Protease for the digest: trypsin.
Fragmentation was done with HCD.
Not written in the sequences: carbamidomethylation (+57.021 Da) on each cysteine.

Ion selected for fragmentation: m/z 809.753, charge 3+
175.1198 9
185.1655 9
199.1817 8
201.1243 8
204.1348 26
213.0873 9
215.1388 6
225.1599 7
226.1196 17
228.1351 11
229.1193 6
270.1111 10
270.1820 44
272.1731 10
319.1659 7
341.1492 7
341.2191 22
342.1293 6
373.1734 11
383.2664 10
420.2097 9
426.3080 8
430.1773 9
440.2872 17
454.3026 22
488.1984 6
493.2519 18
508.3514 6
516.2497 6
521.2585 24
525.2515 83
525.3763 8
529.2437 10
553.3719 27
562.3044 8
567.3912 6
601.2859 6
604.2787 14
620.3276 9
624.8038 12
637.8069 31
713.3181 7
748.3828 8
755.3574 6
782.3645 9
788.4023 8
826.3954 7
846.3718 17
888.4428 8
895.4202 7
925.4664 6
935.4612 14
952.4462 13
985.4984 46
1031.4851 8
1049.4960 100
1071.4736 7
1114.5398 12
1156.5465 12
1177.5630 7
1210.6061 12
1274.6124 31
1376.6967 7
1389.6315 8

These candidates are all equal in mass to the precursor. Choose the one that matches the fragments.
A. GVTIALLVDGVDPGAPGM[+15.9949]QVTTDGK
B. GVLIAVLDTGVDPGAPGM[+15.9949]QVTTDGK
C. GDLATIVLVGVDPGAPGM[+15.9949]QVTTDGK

Candidate B, GVLIAVLDTGVDPGAPGM[+15.9949]QVTTDGK. Ion types: b and y; matched: 14 for A, 18 for B and 15 for C.

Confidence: very high, 99%
Marked peaks: 201.1243 = internal VT; 204.1348 = y2+; 213.0873 = internal DP; 226.1196 = internal PGA; 228.1351 = internal QV; 229.1193 = internal LD; 270.1111 = internal DPG; 270.1820 = b3+; 319.1659 = y3+; 341.1492 = internal DPGA; 373.1734 = internal DTGV; 383.2664 = b4+; 420.2097 = y4+; 426.3080 = a5+; 430.1773 = internal PGM[+15.9949]Q; 454.3026 = b5+; 493.2519 = y10-CH4SO++; 516.2497 = y10-H2O++; 521.2585 = y5+; 525.2515 = y10++; 525.3763 = a6+; 529.2437 = internal PGM[+15.9949]QV; 553.3719 = b6+; 620.3276 = y6+; 637.8069 = y13++; 748.3828 = y7+; 888.4428 = y9-CH4SO+; 895.4202 = y8+; 952.4462 = y9+; 985.4984 = y10-CH4SO+; 1031.4851 = y10-H2O+; 1049.4960 = y10+; 1177.5630 = y12+; 1210.6061 = y13-CH4SO+; 1274.6124 = y13+; 1389.6315 = y14+